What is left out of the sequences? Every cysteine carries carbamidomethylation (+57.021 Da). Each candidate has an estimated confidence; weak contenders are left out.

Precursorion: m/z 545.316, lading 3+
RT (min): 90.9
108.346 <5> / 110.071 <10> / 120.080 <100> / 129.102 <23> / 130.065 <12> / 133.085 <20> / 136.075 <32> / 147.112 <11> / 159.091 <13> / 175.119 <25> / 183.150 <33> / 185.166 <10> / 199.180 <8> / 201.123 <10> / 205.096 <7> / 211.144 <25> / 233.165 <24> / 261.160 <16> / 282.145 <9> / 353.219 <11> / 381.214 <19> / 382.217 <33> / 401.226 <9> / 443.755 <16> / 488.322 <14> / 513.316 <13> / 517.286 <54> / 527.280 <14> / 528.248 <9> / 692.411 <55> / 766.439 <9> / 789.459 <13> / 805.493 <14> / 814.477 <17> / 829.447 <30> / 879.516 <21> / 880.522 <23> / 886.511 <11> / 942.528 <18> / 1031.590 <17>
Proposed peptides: {"LFVKDPELFGSLLR": "strong, 90%"}
Monoisotopic mass: 1632.9239 Da
Bond coverage: 6 of 13
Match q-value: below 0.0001
Measured neutral mass: 1632.926 Da
Order taken from the database: L1-F2, V3-K4, P6-E7, F9-L13
Peak labels:
108.346 <5> [?] / 110.071 <10> [?] / 120.080 <100> [immonium F] / 129.102 <23> [?] / 130.065 <12> [?] / 133.085 <20> [?] / 136.075 <32> [?] / 147.112 <11> [?] / 159.091 <13> [?] / 175.119 <25> [y1] / 183.150 <33> [?] / 185.166 <10> [?] / 199.180 <8> [?] / 201.123 <10> [?] / 205.096 <7> [?] / 211.144 <25> [?] / 233.165 <24> [a2] / 261.160 <16> [b2] / 282.145 <9> [?] / 353.219 <11> [?] / 381.214 <19> [?] / 382.217 <33> [?] / 401.226 <9> [?] / 443.755 <16> [?] / 488.322 <14> [b4] / 513.316 <13> [?] / 517.286 <54> [?] / 527.280 <14> [?] / 528.248 <9> [?] / 692.411 <55> [y6] / 766.439 <9> [?] / 789.459 <13> [?] / 805.493 <14> [y7] / 814.477 <17> [?] / 829.447 <30> [b7] / 879.516 <21> [?] / 880.522 <23> [?] / 886.511 <11> [?] / 942.528 <18> [b8] / 1031.590 <17> [y9]

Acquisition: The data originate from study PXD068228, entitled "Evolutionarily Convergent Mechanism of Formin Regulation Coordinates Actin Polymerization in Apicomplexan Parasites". Derived from Toxoplasma gondii ME49. Sample details: strain: ME49; extract: in-gel tryptic digest. The digesting enzyme was trypsin. Spectra were acquired on Orbitrap Eclipse.